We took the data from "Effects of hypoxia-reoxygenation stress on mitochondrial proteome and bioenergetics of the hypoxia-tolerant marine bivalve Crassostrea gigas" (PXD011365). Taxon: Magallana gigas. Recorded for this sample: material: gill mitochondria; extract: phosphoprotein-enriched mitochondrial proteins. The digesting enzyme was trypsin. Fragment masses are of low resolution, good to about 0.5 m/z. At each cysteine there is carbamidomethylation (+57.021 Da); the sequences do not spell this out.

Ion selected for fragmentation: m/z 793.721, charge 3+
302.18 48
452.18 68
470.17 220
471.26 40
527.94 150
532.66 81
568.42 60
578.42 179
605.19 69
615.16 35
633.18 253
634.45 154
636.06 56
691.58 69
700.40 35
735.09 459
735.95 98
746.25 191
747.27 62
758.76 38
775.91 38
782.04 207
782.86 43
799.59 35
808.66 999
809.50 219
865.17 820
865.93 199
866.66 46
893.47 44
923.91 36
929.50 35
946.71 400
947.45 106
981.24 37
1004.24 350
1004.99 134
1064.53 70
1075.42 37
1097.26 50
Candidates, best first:
* EGGEDYIFSLLTGYHEPPAGVK: 0.99
Elemental formula: C109H159N25O35
Calculated monoisotopic mass: 2378.1430 Da
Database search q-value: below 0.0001
Precursor neutral mass: 2378.141 Da
Marked peaks: y15^2+ at 808.66; y16^2+ at 865.17; y14^2+ at 735.09; y17^2+ at 946.71; y18^2+ at 1004.24; b6-H2O at 633.18; b5-H2O at 470.17; b7-H2O at 746.25; y11^2+ at 578.42; y10^2+ at 527.94; y13^2+ at 691.58; b7-H2O 13C at 747.27; y6 at 568.42; y20^2+ at 1097.26; b8-H2O at 893.47; y15-H2O^2+ at 799.59